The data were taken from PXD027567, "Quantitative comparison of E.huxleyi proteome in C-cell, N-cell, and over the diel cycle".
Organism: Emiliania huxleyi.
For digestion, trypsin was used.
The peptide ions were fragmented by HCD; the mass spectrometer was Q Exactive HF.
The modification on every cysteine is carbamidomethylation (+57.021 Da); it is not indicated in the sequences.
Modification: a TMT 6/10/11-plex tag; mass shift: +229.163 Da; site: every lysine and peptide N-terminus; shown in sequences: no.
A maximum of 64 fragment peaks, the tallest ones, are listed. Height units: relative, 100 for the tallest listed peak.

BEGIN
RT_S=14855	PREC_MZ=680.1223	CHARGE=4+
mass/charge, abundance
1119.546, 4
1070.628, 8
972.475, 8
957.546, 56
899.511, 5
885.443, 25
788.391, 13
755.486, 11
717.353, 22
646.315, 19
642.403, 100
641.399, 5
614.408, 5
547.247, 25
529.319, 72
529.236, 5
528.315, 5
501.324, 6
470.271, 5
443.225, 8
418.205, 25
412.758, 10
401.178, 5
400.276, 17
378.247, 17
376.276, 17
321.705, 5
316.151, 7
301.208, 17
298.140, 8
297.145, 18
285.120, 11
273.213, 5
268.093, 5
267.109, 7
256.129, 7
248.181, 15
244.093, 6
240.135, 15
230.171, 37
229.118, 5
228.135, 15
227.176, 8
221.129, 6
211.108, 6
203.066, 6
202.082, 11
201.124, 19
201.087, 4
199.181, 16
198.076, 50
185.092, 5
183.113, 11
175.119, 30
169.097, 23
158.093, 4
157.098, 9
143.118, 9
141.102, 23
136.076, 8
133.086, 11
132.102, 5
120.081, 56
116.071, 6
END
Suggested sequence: AVELLSDILLNSTFSPAAVENER
How sure: firm
Mods: only the fixed ones
Formula: C117[13C]4H198N29[15N]O40
Calculated monoisotopic mass: 2716.4486 Da
Mass error: +4.2 ppm
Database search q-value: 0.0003
Interpreted peaks:
120.081 immonium F
141.102 int. PA-CO
157.098 int. SP-CO
158.093 y1-NH3+
169.097 int. PA
175.119 y1+
183.113 int. LS-H2O
185.092 int. SP
199.181 int. LL-CO
201.124 int. LS
202.082 int. NS
203.066 int. SD
211.108 int. VE-H2O
227.176 int. LL
228.135 int. LN
229.118 int. VE
230.171 cleaved tag
240.135 int. PAA
244.093 int. EN
256.129 int. SPA
273.213 a1+
298.140 int. LSD-H2O
301.208 b1+
316.151 int. LSD
400.276 b2+
401.178 y3-NH3+
418.205 y3+
443.225 y8++
501.324 a3+
529.236 y4-H2O+
529.319 b3+
547.247 y4+
614.408 a4+
642.403 b4+
646.315 y5+
717.353 y6+
755.486 b5+
788.391 y7+
885.443 y8+
957.546 b7+
972.475 y9+
1070.628 b8+
1119.546 y10+